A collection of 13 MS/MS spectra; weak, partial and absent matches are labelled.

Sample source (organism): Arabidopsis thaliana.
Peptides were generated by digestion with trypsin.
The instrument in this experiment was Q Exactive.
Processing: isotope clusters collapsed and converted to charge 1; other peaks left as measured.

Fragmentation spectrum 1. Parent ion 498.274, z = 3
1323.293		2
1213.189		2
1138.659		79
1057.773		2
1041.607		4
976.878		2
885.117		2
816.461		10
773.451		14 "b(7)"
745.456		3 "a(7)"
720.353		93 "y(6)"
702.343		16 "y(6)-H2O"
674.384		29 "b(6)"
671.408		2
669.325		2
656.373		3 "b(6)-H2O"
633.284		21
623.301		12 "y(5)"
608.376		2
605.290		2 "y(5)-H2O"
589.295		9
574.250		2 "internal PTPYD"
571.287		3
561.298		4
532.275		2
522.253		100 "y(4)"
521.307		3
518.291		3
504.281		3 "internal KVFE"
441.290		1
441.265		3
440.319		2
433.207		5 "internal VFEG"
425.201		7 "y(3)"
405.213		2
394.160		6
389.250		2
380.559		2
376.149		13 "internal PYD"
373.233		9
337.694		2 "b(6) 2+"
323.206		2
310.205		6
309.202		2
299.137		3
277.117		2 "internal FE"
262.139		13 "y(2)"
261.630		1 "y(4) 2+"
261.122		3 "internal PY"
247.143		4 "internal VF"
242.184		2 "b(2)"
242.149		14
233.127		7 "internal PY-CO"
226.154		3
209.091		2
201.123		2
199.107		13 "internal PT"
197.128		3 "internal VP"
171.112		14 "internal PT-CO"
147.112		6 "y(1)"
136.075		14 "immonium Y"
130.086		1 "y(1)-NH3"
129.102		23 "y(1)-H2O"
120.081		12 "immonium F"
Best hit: LKVFEGVPTPYDK
Posterior probability: 0.99
Also possible: none
Elemental formula: C71H109N15O20
Bond coverage: 8 of 12

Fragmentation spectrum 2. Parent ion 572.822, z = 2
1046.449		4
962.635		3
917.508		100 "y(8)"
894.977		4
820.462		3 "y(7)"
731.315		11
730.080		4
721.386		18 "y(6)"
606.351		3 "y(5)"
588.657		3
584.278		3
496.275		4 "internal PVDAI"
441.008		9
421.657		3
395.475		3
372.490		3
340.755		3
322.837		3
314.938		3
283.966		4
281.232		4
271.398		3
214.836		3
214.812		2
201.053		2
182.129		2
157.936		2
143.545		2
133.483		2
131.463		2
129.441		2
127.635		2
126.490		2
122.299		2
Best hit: QVPVDAIFQK
Posterior probability: 0.90
Also possible: none
Elemental formula: C53H85N13O15
Bond coverage: 4 of 9

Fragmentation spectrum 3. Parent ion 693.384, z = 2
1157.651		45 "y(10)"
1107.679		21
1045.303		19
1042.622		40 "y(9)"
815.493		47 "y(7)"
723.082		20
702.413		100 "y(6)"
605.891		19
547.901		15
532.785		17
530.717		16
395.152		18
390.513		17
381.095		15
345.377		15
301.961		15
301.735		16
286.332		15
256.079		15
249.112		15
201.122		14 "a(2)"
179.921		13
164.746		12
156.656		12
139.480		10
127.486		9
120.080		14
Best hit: EVDNLLTLLAER
Posterior probability: 0.90
Also possible: none
Elemental formula: C60H104N16O21
Bond coverage: 4 of 11

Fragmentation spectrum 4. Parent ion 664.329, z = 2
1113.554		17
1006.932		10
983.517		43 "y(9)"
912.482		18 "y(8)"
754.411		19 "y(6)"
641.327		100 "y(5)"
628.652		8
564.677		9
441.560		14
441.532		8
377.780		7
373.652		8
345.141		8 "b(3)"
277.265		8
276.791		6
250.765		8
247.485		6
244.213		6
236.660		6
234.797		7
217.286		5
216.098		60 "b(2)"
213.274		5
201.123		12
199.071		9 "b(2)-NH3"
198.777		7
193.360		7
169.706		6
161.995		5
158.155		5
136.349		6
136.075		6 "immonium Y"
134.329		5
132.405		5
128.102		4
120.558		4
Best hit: SQEAGTIPSFYK
Posterior probability: 0.90
Also possible: none
Elemental formula: C60H90N14O20
Bond coverage: 5 of 11

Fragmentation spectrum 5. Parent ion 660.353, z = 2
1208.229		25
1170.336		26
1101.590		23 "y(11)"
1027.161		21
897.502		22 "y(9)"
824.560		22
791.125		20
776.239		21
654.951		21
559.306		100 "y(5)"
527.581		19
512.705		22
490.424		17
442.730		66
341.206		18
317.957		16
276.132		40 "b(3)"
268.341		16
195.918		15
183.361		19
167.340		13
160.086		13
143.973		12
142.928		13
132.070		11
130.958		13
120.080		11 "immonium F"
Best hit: FAGFGPALPVSEK
Posterior probability: 0.90
Also possible: none
Elemental formula: C63H94N14O17
Bond coverage: 4 of 12

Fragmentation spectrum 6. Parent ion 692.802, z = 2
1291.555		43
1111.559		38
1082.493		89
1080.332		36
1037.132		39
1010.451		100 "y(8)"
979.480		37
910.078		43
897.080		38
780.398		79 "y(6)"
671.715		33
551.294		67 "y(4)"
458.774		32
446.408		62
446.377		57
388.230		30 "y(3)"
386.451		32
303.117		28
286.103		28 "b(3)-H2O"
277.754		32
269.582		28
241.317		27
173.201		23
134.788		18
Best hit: SSEADDTQYVNR
Posterior probability: 0.90
Also possible: none
Elemental formula: C55H85N17O25
Bond coverage: 4 of 11

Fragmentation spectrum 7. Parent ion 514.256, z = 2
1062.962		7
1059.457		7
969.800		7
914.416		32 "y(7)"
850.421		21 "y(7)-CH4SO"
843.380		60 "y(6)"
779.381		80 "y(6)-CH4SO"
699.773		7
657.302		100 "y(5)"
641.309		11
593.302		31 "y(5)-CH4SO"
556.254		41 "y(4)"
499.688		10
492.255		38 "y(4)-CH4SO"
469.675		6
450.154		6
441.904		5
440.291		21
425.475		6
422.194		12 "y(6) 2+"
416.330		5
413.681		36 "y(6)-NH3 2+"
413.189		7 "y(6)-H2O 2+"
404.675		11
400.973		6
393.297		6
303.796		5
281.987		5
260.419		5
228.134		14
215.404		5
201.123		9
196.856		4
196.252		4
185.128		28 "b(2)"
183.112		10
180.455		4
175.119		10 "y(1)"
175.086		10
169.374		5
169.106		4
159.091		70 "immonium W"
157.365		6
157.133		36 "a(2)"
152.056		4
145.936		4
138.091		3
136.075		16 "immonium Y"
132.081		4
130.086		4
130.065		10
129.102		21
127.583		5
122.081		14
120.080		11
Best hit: LAWTAM(ox)YR
Posterior probability: 0.99
Also possible: none
Elemental formula: C47H70N12O12S
Bond coverage: 5 of 7

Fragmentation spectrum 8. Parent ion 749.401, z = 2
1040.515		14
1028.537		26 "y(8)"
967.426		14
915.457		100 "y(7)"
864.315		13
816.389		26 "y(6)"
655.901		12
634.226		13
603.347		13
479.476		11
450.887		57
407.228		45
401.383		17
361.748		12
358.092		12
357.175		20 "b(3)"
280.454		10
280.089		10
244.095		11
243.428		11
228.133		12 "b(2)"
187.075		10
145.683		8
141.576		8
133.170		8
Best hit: INELLVVEYYSR
Posterior probability: 0.90
Also possible: none
Elemental formula: C69H108N16O21
Bond coverage: 5 of 11

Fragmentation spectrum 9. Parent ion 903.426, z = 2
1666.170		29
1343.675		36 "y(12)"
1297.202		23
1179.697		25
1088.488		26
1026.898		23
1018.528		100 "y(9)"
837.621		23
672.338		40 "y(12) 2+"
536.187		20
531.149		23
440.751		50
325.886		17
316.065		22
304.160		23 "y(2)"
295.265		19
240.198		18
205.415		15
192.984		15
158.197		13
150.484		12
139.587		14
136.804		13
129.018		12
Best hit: EAFDPNNPANYGVIER
Posterior probability: 0.60
Also possible: other 0.40

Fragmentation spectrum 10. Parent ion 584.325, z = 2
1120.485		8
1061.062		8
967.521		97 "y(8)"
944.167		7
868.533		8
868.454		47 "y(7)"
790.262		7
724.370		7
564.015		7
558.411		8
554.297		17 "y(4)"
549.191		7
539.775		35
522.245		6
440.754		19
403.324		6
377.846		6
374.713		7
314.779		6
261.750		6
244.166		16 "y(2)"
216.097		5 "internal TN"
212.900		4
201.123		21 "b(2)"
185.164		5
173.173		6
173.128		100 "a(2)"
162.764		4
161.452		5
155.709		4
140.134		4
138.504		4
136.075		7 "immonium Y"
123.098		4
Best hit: TVVTNVYFPK
Posterior probability: 0.90
Also possible: none
Elemental formula: C56H86N12O15
Bond coverage: 4 of 9

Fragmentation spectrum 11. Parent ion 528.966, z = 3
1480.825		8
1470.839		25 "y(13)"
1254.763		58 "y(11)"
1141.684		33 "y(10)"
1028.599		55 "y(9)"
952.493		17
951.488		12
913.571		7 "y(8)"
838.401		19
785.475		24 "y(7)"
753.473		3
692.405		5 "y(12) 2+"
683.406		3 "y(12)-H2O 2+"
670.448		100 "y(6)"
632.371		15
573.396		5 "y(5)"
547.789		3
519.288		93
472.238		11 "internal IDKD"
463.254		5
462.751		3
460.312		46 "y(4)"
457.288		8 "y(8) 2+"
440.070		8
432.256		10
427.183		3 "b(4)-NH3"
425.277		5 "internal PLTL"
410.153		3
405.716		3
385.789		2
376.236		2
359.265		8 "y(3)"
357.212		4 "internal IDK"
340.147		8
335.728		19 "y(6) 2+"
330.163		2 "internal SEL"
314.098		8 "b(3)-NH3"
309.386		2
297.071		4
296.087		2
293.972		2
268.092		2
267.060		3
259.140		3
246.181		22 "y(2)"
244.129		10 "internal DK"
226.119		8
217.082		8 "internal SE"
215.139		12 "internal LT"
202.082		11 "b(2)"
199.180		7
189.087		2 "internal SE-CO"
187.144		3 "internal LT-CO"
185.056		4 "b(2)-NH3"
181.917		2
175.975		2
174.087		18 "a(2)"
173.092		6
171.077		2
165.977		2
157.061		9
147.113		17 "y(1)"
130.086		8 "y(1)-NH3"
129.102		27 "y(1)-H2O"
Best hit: NSELIDKDPLTLVK
Posterior probability: 0.99
Also possible: none
Elemental formula: C70H121N17O24
Bond coverage: 13 of 13

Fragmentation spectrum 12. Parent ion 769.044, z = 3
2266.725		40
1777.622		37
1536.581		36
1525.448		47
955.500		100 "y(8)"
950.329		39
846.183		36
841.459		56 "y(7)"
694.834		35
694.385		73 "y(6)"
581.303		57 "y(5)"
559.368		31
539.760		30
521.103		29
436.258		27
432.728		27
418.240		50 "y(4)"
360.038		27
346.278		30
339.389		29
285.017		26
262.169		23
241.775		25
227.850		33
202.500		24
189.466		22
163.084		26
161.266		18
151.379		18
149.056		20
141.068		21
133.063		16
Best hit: VMLENASDYEVVNFLYATAR
Posterior probability: 0.90
Also possible: none
Elemental formula: C103H157N25O33S
Bond coverage: 5 of 19

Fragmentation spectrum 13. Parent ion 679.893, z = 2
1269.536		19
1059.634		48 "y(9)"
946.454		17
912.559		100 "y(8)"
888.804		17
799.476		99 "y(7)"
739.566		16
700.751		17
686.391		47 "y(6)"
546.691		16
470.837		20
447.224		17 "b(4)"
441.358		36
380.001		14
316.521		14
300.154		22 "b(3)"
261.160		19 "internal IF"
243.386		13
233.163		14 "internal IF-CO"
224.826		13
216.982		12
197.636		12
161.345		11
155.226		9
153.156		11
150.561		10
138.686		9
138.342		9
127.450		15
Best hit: ADIFLLQNGVLR
Posterior probability: 0.90
Also possible: none
Elemental formula: C62H103N17O17
Bond coverage: 4 of 11